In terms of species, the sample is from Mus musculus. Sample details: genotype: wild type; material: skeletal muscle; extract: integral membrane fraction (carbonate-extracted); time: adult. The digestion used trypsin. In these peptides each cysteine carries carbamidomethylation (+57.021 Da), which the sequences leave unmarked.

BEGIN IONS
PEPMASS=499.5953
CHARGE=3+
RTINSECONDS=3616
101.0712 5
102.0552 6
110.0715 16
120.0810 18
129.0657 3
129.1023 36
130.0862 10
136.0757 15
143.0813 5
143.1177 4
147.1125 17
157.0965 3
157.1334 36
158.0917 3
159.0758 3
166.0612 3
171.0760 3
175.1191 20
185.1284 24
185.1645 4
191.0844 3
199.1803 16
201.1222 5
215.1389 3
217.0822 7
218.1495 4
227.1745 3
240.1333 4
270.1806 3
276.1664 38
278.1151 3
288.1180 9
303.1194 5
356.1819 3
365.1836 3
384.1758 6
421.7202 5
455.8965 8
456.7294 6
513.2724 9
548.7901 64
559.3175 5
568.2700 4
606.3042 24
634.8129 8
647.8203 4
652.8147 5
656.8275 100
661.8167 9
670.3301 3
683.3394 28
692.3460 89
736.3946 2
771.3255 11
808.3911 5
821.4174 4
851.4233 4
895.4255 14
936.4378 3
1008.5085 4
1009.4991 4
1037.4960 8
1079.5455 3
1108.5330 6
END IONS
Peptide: IATDALSTRYETR
Chance of being right: 0.99
Competing matches: nothing close
Molecular formula: C63H105N19O23 | Mass error: +0.7 ppm | Bond coverage: 9 of 12 | Protein match: Mast cell carboxypeptidase A (Cpa3, P15089) | Order not fixed by the main ion series: S7-R9, Y10-E11
Ions assigned: y11 2+ (656.8275) | y12 2+ (692.3460) | y9 2+ (548.7901) | y2 (276.1664) | a2 (157.1334) | y12-H2O 2+ (683.3394) | y10 2+ (606.3042) | b2 (185.1284) | y1 (175.1191) | Y immonium (136.0757) | y7-NH3 (895.4255) | internal ATD (288.1180) | y8 2+ (513.2724) | internal TD (217.0822) | E immonium (102.0552) | y7 2+ (456.7294) | y6-NH3 (808.3911) | internal LS (201.1222) | y11-H2O 2+ (647.8203) | y4 (568.2700) | y8-NH3 (1008.5085) | y1-NH3 (158.0917) | y9-NH3 (1079.5455)